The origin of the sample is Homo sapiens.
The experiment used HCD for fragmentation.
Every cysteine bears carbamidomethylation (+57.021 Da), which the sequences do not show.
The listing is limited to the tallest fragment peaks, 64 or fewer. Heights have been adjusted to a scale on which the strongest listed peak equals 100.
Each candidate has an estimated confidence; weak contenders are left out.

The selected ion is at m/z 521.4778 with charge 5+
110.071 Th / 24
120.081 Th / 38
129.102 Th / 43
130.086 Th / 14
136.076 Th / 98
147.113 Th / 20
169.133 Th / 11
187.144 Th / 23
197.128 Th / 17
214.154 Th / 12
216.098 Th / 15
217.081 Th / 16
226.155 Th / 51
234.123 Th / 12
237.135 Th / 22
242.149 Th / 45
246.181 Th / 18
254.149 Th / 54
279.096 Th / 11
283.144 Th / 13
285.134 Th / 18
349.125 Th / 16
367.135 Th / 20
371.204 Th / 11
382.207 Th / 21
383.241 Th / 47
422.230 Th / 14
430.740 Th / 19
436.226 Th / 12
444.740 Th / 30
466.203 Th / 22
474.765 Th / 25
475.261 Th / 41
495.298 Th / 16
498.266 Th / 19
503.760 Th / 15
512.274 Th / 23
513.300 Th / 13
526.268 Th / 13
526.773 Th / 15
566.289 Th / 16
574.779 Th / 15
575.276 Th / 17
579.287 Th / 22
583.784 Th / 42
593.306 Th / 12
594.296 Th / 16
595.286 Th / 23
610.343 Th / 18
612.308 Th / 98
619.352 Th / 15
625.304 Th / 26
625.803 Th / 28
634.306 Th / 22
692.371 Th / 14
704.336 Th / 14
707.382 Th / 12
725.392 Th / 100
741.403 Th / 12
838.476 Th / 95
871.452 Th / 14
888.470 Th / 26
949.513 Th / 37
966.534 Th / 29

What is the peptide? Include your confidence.
KLFHTNFYDTVGTIQLINDHVK
How sure: almost certain, 99%

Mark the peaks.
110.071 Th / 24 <immonium H>
120.081 Th / 38 <immonium F>
129.102 Th / 43 <y_1-18>
130.086 Th / 14 <y_1-17>
136.076 Th / 98 <immonium Y>
147.113 Th / 20 <y_1>
169.133 Th / 11 <none>
187.144 Th / 23 <none>
197.128 Th / 17 <none>
214.154 Th / 12 <int(IQ-28)>
216.098 Th / 15 <int(TN)>
217.081 Th / 16 <int(DT)>
226.155 Th / 51 <none>
234.123 Th / 12 <none>
237.135 Th / 22 <int(HV)>
242.149 Th / 45 <int(IQ)>
246.181 Th / 18 <y_2>
254.149 Th / 54 <none>
279.096 Th / 11 <int(YD)>
283.144 Th / 13 <none>
285.134 Th / 18 <int(FH)>
349.125 Th / 16 <none>
367.135 Th / 20 <int(NDH)>
371.204 Th / 11 <b_6^2>
382.207 Th / 21 <none>
383.241 Th / 47 <y_3>
422.230 Th / 14 <none>
430.740 Th / 19 <none>
436.226 Th / 12 <b_7-17^2>
444.740 Th / 30 <b_7^2>
466.203 Th / 22 <int(NDHV)>
474.765 Th / 25 <y_8-18^2>
475.261 Th / 41 <y_8-17^2>
495.298 Th / 16 <none>
498.266 Th / 19 <y_4>
503.760 Th / 15 <none>
512.274 Th / 23 <none>
513.300 Th / 13 <none>
526.268 Th / 13 <b_8^2>
526.773 Th / 15 <b_8^2+i>
566.289 Th / 16 <none>
574.779 Th / 15 <b_9-18^2>
575.276 Th / 17 <b_9-17^2>
579.287 Th / 22 <none>
583.784 Th / 42 <b_9^2>
593.306 Th / 12 <none>
594.296 Th / 16 <y_5-18>
595.286 Th / 23 <y_5-17>
610.343 Th / 18 <none>
612.308 Th / 98 <y_5>
619.352 Th / 15 <y_11^2>
625.304 Th / 26 <b_10-18^2>
625.803 Th / 28 <b_10-18^2+i>
634.306 Th / 22 <b_10^2>
692.371 Th / 14 <none>
704.336 Th / 14 <none>
707.382 Th / 12 <y_6-18>
725.392 Th / 100 <y_6>
741.403 Th / 12 <b_6>
838.476 Th / 95 <y_7>
871.452 Th / 14 <b_7-17>
888.470 Th / 26 <b_7>
949.513 Th / 37 <y_8-17>
966.534 Th / 29 <y_8>

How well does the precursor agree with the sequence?
The deviation from the calculated m/z of 521.4782 is -0.7 ppm.